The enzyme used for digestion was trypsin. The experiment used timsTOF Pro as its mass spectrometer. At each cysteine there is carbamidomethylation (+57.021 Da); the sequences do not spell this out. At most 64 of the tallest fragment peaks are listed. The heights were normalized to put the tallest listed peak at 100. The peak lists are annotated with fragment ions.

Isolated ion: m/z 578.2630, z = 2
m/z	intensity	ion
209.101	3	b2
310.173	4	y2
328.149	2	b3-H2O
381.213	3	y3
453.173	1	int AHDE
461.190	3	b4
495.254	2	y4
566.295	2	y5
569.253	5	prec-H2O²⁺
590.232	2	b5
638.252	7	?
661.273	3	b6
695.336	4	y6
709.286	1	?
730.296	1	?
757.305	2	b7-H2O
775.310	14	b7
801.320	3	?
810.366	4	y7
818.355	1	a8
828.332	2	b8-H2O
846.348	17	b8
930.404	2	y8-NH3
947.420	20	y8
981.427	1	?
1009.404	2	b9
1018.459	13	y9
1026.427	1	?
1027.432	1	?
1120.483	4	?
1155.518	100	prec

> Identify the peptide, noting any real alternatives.
HAHDEANAYK, 0.99

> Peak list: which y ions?
y2, y3, y4, y5, y6, y7, y8 and y9.

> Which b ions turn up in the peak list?
b2, b4, b5, b6, b7, b8 and b9.

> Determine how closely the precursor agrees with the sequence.
Calculated m/z: 578.2625; error: +0.8 ppm.

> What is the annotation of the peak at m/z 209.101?
The ion b2 accounts for m/z 209.101: the first 2 residues (HA), charge 1+.